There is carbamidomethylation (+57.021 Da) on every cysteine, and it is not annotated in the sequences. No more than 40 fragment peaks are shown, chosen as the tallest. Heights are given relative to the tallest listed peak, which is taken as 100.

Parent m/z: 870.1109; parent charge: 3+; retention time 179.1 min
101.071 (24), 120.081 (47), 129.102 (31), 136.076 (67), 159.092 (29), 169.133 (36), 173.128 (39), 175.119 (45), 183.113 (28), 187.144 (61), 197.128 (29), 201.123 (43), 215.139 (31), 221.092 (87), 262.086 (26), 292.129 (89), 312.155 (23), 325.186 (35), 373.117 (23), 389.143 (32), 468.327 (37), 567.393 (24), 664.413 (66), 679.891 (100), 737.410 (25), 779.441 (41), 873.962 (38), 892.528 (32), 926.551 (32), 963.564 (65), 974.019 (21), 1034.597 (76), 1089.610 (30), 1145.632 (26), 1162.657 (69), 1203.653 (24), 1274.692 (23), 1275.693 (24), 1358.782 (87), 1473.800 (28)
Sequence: VTENM(+15.99)ATVSWDPVQAAIDKYVVR
P(correct): 99%
Alternatives: none close
PTMs: oxidation on M5
Formula: C115H182N30O37S
Intensity explained: 67%
Source protein: Tenascin-N (TNN, Q9UQP3)
Protein positions: 631-653
Species: Homo sapiens
Fragment ions: Q immonium at 101.071 | Y immonium at 136.076 | W immonium at 159.092 | internal-PV-CO at 169.133 | a2 at 173.128 | y1 at 175.119 | b2-H2O at 183.113 | internal-PV at 197.128 | b2 at 201.123 | internal-NM(+15.99) at 262.086 | b3-H2O at 312.155 | internal-PVQ at 325.186 | internal-SWD at 389.143 | y5 at 664.413 | y12^2 at 679.891 | y13^2 at 737.410 | y6 at 779.441 | y15^2 at 873.962 | y7 at 892.528 | y8 at 963.564 | y17^2 at 974.019 | y9 at 1034.597 | y10-NH3 at 1145.632 | y10 at 1162.657 | y12 at 1358.782 | y13 at 1473.800

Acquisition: Organism of origin: Homo sapiens. The sample: material: breast tumour tissue (FFPE) spiked with super-SILAC mix. The proteins had been digested by trypsin. Fragmentation used: HCD.